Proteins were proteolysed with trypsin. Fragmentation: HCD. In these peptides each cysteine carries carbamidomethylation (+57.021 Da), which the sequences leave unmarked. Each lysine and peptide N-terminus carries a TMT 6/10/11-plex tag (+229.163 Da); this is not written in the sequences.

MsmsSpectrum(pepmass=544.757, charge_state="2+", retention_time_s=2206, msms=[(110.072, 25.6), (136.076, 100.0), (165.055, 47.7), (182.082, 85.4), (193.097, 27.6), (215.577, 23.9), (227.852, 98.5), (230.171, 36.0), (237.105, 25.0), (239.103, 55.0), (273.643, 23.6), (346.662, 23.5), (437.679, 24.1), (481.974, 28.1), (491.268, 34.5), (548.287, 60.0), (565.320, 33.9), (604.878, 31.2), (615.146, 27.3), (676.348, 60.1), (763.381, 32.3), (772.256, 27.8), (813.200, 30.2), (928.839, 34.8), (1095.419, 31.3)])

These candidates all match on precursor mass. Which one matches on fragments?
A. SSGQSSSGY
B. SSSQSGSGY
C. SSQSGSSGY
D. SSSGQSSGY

SSSGQSSGY, choice D. The counts of b and y ions that match are 4 for A, 4 for B, 4 for C and 6 for D.

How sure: 0.99
Fragment assignments: imm. Y at 136.08, y1 at 182.08, intact tag at 230.17, y2 at 239.10, b3 at 491.27, b4 at 548.29, b5 at 676.35, b6 at 763.38